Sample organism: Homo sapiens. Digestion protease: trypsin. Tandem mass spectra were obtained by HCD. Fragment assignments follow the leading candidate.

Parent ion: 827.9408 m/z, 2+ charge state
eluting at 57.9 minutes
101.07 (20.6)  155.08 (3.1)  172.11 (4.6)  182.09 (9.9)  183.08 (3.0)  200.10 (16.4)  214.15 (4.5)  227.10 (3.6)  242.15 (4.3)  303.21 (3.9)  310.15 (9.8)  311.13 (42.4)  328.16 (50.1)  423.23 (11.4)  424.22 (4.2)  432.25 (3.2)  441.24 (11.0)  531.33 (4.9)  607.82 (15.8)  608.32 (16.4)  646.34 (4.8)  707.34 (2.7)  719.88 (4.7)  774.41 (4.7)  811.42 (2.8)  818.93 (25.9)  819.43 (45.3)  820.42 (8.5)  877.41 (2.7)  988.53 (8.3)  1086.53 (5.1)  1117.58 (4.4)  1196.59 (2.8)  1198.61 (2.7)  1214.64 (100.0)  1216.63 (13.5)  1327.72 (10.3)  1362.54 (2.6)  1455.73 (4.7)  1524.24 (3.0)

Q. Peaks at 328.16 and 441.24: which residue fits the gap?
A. The interval measures 113.08 and matches leucine or isoleucine (L/I), residue mass 113.08.

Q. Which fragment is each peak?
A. 303.21: y_2+ +RK | 432.25: y_3+ +E | 531.33: y_4+ +V | 646.34: y_5+ +D | 774.41: y_6+ +Q | 988.53: y_8+ +TI | 1117.58: y_9+ +E | 1214.64: y_10+ +P | 607.82: y_10++ | 1327.72: y_11+ +L | 200.10: b_2+ +QA | 328.16: b_3+ +Q | 441.24: b_4+ +L | 719.88: y_12-NH3++ | 182.09: b_2-H2O+ | 183.08: b_2-NH3+ | 310.15: b_3-H2O+ | 311.13: b_3-NH3+ | 423.23: b_4-H2O+ | 424.22: b_4-NH3+ | 101.07: a_1+ | 172.11: a_2+ | 818.93: p-H2O++ | 819.43: p-NH3++ | 214.15: int QL-CO | 227.10: int PE | 242.15: int QL | 608.32: y_10++ isotope

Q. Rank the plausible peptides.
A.
#1 QAQLPETIQDVERK (prob. 99%)